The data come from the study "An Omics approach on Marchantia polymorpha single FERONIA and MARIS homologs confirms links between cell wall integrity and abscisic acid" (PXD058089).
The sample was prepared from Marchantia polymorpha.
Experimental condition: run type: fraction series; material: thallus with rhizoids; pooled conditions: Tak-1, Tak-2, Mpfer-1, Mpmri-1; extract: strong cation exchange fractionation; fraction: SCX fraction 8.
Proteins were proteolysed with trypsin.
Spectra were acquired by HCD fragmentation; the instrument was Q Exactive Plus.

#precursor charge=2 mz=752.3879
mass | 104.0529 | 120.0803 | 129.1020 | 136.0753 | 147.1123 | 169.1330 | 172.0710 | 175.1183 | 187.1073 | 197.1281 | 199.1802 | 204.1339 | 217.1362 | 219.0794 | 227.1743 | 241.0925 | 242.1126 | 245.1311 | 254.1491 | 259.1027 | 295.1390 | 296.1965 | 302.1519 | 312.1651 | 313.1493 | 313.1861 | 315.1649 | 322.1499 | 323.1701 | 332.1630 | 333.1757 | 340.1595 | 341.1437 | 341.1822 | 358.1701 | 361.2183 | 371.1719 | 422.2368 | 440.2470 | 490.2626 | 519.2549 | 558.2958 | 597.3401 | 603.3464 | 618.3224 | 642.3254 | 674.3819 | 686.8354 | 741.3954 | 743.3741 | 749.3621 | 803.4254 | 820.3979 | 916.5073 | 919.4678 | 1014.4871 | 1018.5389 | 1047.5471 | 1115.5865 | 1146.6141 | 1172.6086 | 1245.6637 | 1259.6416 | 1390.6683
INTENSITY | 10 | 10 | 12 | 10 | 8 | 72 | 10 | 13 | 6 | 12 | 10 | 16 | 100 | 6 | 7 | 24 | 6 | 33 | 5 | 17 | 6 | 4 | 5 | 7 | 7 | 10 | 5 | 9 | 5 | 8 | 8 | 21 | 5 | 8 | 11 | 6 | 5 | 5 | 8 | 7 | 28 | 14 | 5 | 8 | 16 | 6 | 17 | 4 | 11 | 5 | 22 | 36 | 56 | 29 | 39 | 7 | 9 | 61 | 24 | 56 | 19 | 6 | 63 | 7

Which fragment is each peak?
104.05 immonium M
129.10 y1-H2O
147.11 y1
169.13 int. PV-CO
187.11 y2-NH3
197.13 int. PV
204.13 y2
217.14 a2
219.08 int. MS
242.11 int. SGP
245.13 b2
254.15 int. GPV
296.20 int. PVV
302.15 int. VAM
315.16 y3-H2O
332.16 b3
333.18 y3
341.18 int. SGPV
371.17 b4-H2O
519.25 y4
558.30 y10^2
597.34 int. PVVAMV
618.32 y5
686.84 y13-H2O^2
743.37 parent-H2O^2
749.36 y6
820.40 y7
919.47 y8
1018.54 y9
1115.59 y10
1172.61 y11
1259.64 y12
1390.67 y13

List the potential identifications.
IMSGPVVAMVWEGK [almost certain, 99%]

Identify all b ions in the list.
b2 and b3.

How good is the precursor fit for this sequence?
A theoretical m/z of 752.3885 puts the error at -0.9 ppm.